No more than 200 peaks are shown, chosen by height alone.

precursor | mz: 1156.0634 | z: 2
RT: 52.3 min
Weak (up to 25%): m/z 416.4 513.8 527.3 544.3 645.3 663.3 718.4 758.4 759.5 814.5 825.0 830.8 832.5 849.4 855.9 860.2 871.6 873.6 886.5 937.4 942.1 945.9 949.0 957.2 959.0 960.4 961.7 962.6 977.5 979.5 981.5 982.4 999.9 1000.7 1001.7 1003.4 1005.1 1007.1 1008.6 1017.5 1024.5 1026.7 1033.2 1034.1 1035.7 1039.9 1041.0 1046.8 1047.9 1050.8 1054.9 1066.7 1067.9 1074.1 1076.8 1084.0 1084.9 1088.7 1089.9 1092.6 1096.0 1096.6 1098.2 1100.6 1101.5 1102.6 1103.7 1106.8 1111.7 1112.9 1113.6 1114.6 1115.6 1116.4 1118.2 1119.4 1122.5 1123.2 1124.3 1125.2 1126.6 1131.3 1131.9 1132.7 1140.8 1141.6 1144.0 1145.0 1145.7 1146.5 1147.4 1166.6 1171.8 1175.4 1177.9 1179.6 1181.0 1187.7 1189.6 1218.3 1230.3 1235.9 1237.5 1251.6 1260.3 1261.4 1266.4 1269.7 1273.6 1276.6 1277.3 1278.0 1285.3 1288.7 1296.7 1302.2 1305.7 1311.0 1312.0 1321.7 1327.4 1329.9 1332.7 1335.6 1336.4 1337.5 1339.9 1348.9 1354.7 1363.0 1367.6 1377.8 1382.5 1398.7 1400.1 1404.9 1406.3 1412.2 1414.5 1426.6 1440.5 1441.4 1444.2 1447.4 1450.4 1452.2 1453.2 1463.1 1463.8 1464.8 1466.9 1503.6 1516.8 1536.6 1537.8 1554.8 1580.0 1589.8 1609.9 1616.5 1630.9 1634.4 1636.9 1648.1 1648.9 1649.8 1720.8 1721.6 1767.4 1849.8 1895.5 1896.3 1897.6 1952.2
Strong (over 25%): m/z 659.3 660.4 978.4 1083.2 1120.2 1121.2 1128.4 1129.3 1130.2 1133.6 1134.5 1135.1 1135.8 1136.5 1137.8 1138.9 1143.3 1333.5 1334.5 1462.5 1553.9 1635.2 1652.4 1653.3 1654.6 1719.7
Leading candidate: TTFLEAWEGM[+15.9949]EELVDQGLVK (confident)
Chemical formula: C103H159N23O35S
Theoretical neutral mass: 2310.1090 Da
Protein match: Aldose reductase-related protein 2 (Akr1b8, P45377)
Protein positions: 136-155
Taxon: Mus musculus
Order not fixed by the main ion series: L4-E5, G17-K20
Identified fragments:
y5: 544.3
y6: 659.3
y7: 758.4
y10: 1129.3
y11: 1276.6
y12: 1333.5
y13: 1462.5
y14^2: 825.0
y15: 1719.7
y17^2: 981.5
y18^2: 1054.9
b6: 663.3
b7: 849.4
b8: 978.4
b12: 1440.5
b14: 1652.4
b16: 1895.5
b6-H2O: 645.3
b8-H2O: 960.4
y6 iso1: 660.4
y7 iso1: 759.5
b8 iso1: 979.5
y10 iso1: 1130.2
y12 iso1: 1334.5
b12 iso1: 1441.4
y15 iso1: 1720.8

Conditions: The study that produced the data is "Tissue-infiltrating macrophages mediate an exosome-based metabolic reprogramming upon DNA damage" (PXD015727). This sample is of Mus musculus origin. Recorded for this sample: run type: fraction series; material: bone marrow-derived macrophage conditioned medium; medium: serum-free medium; time: 24 hours culture; extract: SDS-PAGE gel slices, in-gel trypsin digest. The protease here was trypsin. Spectra from LTQ Orbitrap. Fragment masses are of low resolution, good to about 0.5 m/z.